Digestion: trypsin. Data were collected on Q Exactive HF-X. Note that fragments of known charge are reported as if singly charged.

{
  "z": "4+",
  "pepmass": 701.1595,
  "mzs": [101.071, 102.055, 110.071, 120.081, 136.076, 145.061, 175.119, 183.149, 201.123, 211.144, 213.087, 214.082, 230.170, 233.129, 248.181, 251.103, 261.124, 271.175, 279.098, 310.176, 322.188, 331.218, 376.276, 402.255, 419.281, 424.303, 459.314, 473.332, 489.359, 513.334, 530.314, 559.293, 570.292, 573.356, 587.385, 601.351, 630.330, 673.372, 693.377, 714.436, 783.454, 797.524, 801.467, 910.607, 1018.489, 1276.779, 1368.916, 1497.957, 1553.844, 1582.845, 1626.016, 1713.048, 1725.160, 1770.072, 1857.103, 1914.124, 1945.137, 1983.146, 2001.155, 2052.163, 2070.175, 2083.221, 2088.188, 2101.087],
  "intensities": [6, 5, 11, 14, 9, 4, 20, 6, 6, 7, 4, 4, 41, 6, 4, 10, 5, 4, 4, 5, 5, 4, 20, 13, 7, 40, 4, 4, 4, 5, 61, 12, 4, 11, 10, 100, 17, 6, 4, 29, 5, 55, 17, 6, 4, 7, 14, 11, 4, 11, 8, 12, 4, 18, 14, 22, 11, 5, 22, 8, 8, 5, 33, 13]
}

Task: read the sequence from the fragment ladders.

In neutral form, the 4+ precursor at m/z 701.1595 has a mass of 2800.609 Da.

Reading the y ions from the C-terminus, with water plus a proton (19.018) as the start:
y1 175.119: +156.101 = R
y? 587.385: +412.266 = a gap (residues unknown)
y? 797.524: +210.139 = a gap that fits L/I + P (order open)
y? 910.607: +113.083 = L/I
y? 1368.916: +458.309 = a gap that fits K(+229.16) + T (order open)
y? 1497.957: +129.041 = E
y? 1626.016: +128.059 = Q
y? 1713.048: +87.032 = S
y? 1770.072: +57.024 = G
y? 1857.103: +87.031 = S
y? 1914.124: +57.021 = G
y? 2001.155: +87.031 = S
y? 2088.188: +87.033 = S
Gap from the last y ion to MH+: 713.43 = a gap (residues unknown)

b series, reading in from the N-terminus, initial value a proton (1.007):
b1 331.218: +330.211 = T with the terminal +229.16
b2 402.255: +71.037 = A
b3 530.314: +128.059 = Q
b4 601.351: +71.037 = A
b5 714.436: +113.085 = L/I
b6 801.467: +87.031 = S

What the steps support is (tmt)-TAQALSSGSGSQE[gap 458.309]L[gap 210.139][gap 412.266]R; they leave the rest open. L is written for L/I.

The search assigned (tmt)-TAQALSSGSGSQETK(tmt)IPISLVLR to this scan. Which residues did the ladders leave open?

- TK(tmt): calculated 458.306, observed 458.309
- PI: calculated 210.137, observed 210.139
- SLVL: calculated 412.269, observed 412.266
Calculated mass 2800.606 Da; observed 2800.609 Da.

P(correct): 99%
Interpreted peaks: [(101.07, "Imm-Q"), (102.06, "Imm-E"), (145.06, "int(SG)"), (175.12, "y1"), (183.15, "int(IP-28)"), (201.12, "int(LS)"), (211.14, "int(IP)"), (230.17, "tag ion"), (271.18, "y2-17"), (331.22, "b1"), (402.26, "b2"), (459.31, "int(TK(tmt))"), (530.31, "b3"), (573.36, "a4"), (587.39, "y5"), (601.35, "b4"), (714.44, "b5"), (783.45, "b6-18"), (797.52, "y7"), (801.47, "b6"), (910.61, "y8"), (1368.92, "y10"), (1497.96, "y11"), (1626.02, "y12"), (1713.05, "y13"), (1770.07, "y14"), (1857.10, "y15"), (1914.12, "y16"), (1983.15, "y17-18"), (2001.16, "y17"), (2070.18, "y18-18"), (2088.19, "y18")]